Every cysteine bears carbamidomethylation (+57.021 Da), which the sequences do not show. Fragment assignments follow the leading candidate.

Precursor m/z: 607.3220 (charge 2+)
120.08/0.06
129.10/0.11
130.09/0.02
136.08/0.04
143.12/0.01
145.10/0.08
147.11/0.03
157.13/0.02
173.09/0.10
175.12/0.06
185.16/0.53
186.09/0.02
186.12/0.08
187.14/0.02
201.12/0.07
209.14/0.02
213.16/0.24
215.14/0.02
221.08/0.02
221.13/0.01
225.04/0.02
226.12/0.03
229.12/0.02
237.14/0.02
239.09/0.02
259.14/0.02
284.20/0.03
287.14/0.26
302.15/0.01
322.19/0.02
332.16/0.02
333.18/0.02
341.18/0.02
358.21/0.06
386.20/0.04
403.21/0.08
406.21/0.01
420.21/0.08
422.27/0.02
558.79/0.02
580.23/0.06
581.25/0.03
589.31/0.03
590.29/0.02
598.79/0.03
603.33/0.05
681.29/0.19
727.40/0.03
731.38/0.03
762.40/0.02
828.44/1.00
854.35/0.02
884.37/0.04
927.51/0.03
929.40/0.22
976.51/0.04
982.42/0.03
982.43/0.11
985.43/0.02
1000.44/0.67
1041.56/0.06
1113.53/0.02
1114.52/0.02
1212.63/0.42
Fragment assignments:
mz,ion
175.12,y1
403.21,y3
603.33,y5
731.38,y6
828.44,y7
927.51,y8
1041.56,y9
173.09,b2
287.14,b3
406.21,y7-NH3(2+)
145.10,a2
259.14,a3
Interpretation: TANVPQTVPMR, high
Modifications: none | Molecular formula: C51H88N16O16S | Precursor mass error: +0.8 ppm | Explained intensity: 32% | Bonds covered: 7 of 10 | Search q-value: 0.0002 | From protein: Transcriptional coactivator YAP1 (YAP1, P46937) | Protein's organism: Homo sapiens | Observed mass: 1212.629 Da
Another precursor seems to contribute: VIATFTCSGEK/2 at m/z 606.80, with y1 147.11, b2 213.16, b3 284.20, y3 333.18, y4 420.21, y6 681.29, y8 929.40, y9 1000.44, y10 1113.53

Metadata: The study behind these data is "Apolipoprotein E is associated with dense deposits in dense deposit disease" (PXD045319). Taxonomy: Homo sapiens. Recorded for this sample: material: laser-microdissected glomeruli (FFPE kidney biopsy). Proteins were cut into peptides with trypsin.